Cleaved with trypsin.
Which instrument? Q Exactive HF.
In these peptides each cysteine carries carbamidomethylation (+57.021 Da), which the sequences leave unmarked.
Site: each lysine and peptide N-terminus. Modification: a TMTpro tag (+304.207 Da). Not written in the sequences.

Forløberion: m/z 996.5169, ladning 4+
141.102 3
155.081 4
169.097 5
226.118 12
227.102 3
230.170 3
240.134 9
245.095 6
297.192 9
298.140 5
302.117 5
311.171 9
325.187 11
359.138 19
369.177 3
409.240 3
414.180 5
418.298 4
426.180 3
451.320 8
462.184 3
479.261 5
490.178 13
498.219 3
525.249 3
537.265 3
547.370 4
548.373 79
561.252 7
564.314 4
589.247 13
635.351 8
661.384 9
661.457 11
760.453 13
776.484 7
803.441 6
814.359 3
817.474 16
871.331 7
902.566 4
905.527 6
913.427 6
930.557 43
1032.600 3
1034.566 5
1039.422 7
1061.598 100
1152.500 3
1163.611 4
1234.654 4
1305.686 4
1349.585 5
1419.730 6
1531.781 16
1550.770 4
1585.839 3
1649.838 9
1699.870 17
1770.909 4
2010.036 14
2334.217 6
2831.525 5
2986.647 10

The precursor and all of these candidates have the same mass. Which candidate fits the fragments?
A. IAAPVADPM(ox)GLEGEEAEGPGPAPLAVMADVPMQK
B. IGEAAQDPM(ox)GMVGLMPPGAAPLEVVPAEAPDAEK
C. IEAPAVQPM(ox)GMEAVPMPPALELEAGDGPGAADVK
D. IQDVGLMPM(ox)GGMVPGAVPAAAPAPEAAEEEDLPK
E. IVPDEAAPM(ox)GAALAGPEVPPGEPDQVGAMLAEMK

Option D. The counts of b and y ions that match are 2 for A, 2 for B, 2 for C, 23 for D and 3 for E.

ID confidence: 95%
Peaks accounted for:
1061.598,b7+
548.373,y2+
930.557,b6+
359.138,internal-PM(ox)GG
1699.870,y13+
817.474,b5+
1531.781,y11+
2010.036,y17+
490.178,internal-PM(ox)GGM
589.247,internal-PM(ox)GGMV
760.453,b4+
226.118,internal-PGA
661.457,y3+
325.187,internal-VPGA
1649.838,b13+
661.384,b3+
240.134,internal-PAA
311.171,internal-PAAA
451.320,y1+
776.484,y4+
1419.730,b11+
245.095,internal-PM(ox)
905.527,y5+
2334.217,y21+
1034.566,y6+
479.261,internal-PAAAPA
298.140,internal-APE
169.097,internal-PA
302.117,internal-PM(ox)G
1550.770,b12+
1770.909,y14+
1163.611,y7+
902.566,a6+
1305.686,b9+
1234.654,y8+
418.298,b1+
155.081,internal-PG
1585.839,b13-CH4SO+
227.102,internal-PE
141.102,internal-PA-CO
537.265,internal-PAPEAA
498.219,internal-PEAAE
369.177,internal-APEA